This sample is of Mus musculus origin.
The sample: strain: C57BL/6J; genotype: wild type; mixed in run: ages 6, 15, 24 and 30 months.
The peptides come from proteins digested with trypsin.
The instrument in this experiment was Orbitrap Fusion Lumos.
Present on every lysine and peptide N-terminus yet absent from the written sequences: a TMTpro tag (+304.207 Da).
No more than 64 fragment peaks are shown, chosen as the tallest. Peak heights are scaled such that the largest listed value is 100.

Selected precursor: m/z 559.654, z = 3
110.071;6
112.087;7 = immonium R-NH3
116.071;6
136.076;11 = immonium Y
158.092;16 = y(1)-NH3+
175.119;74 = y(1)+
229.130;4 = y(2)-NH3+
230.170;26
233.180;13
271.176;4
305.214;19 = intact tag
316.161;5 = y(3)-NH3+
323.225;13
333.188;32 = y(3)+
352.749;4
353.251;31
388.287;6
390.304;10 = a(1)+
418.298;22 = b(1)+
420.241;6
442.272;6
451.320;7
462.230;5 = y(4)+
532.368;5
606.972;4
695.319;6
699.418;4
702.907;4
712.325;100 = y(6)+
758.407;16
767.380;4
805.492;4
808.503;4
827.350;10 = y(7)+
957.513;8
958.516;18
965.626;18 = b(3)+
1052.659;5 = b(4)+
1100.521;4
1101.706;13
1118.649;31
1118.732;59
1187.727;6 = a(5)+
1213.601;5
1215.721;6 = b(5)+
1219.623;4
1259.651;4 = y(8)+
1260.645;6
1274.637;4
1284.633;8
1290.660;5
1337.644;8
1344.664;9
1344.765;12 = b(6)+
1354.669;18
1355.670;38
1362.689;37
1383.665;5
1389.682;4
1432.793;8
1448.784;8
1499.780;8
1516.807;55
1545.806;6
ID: IKDSYESAR
Match probability: 0.99
Other candidates: none
Calculated monoisotopic mass: 1675.9390 Da | Explained intensity: 40% | Bond coverage: 7 of 8 | Organism: Mus musculus | Measured neutral mass: 1675.940 Da